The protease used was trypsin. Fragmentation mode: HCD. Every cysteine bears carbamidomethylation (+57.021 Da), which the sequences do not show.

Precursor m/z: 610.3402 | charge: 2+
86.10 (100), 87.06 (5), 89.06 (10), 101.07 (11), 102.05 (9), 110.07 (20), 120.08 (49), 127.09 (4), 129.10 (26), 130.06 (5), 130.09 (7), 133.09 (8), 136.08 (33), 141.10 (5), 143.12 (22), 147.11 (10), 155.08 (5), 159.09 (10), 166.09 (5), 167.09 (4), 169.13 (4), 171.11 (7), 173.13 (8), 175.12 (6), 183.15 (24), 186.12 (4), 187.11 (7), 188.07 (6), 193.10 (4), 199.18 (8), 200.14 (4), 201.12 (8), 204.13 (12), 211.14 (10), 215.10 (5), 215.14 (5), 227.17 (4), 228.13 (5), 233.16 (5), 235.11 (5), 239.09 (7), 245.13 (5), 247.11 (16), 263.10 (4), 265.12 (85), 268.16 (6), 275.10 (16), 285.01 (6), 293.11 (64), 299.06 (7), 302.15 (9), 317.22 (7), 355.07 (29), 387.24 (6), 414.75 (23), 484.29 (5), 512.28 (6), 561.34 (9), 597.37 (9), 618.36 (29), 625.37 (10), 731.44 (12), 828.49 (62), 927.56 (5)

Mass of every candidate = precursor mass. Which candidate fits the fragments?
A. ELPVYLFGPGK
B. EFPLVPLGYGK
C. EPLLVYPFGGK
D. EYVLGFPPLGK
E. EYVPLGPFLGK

Candidate E: EYVPLGPFLGK. Matched b and y ion counts: 3 for A, 2 for B, 2 for C, 7 for D and 10 for E.

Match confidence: near certain, 99%
Annotation: 86.10 imm. L/I, 265.12 a2, 293.11 b2, 828.49 y8, 120.08 imm. F, 136.08 imm. Y, 618.36 y6, 129.10 y1-H2O, 183.15 int. PL-CO, 414.75 y8++, 143.12 int. LG-CO, 275.10 b2-H2O, 731.44 y7, 204.13 y2, 211.14 int. PL, 625.37 int. PLGPFL, 147.11 y1, 102.05 a1, 561.34 y5, 302.15 int. GPF, 317.22 y3, 130.09 y1-NH3, 171.11 int. LG, 187.11 y2-NH3, 512.28 int. PLGPF, 268.16 int. PLG, 927.56 y9, 155.08 int. GP, 245.13 int. PF, 186.12 y2-H2O, 127.09 int. GP-CO